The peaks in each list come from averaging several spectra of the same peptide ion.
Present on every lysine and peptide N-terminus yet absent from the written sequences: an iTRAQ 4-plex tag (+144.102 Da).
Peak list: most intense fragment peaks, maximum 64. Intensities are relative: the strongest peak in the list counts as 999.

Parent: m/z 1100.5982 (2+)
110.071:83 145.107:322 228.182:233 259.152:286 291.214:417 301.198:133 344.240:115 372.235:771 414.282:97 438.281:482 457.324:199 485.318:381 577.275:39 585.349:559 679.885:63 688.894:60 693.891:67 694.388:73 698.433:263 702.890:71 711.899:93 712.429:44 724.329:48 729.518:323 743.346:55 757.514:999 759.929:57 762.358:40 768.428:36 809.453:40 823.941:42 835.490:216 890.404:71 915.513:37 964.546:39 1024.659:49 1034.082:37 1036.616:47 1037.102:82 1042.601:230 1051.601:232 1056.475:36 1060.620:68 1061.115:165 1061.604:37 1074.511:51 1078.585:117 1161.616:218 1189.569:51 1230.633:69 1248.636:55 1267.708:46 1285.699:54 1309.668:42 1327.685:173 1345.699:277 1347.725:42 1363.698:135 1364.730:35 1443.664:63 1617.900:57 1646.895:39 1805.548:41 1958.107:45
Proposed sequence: NLIKPST[+79.9663]NEHLFFK
Match confidence: medium
Other possibilities: NLIKPS[+79.9663]TNEHLFFK [very low]
Too few site-determining ions to place the modification firmly.
Peaks accounted for for the first candidate: {"b4": 757.514, "b2": 372.235, "y3": 585.349, "y2": 438.281, "y1": 291.214, "b3": 485.318, "a4": 729.518, "whole tag": 145.107, "b1": 259.152, "y10-H3PO4": 1345.699, "y4": 698.433, "p-H3PO4 2+": 1051.601, "y8-H3PO4": 1161.616, "y5": 835.490, "a3": 457.324, "y7": 1078.585, "a2": 344.240, "immonium H": 110.071, "b10-H3PO4 2+": 702.890, "y10": 1443.664, "y11-H3PO4": 1617.900, "y9-H3PO4": 1248.636, "b9-H3PO4": 1267.708, "y11-H3PO4 2+": 809.453}

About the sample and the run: The biological source of the sample is Plasmodium falciparum. MS2 fragmentation method: HCD.